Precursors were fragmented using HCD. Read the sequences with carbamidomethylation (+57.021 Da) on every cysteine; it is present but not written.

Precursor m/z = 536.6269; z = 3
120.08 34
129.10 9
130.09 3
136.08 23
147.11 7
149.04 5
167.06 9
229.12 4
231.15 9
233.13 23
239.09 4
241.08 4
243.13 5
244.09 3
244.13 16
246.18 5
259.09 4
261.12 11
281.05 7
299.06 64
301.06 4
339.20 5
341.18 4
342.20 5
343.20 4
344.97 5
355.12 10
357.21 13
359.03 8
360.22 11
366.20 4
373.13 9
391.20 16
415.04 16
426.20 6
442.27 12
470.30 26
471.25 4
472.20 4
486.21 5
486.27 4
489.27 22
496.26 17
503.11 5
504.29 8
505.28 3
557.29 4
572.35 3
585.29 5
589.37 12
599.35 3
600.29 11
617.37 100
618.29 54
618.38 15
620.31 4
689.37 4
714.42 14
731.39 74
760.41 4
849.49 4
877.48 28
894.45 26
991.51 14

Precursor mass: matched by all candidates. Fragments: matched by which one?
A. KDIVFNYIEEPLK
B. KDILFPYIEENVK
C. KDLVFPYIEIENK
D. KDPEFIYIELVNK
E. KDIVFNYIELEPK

Answer B: KDILFPYIEENVK. Matched ions (b and y): 4 for A, 15 for B, 4 for C, 5 for D and 4 for E.

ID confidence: 0.99
Annotation: 120.08: immonium F, 129.10: y1-H2O, 130.09: y1-NH3, 136.08: immonium Y, 147.11: y1, 229.12: int DI, 233.13: int PY-CO, 241.08: int EE-H2O, 243.13: int IE, 244.09: int EN, 244.13: b2, 246.18: y2, 259.09: int EE, 261.12: int PY, 339.20: b3-H2O, 342.20: int DIL, 343.20: y3-NH3, 355.12: int EEN-H2O, 357.21: b3, 360.22: y3, 366.20: y6 2+, 373.13: int EEN, 470.30: b4, 471.25: y4-H2O, 472.20: int EENV, 489.27: y4, 496.26: y8 2+, 589.37: a5, 599.35: b5-H2O, 617.37: b5, 714.42: b6, 731.39: y6, 849.49: a7, 877.48: b7, 894.45: y7, 991.51: y8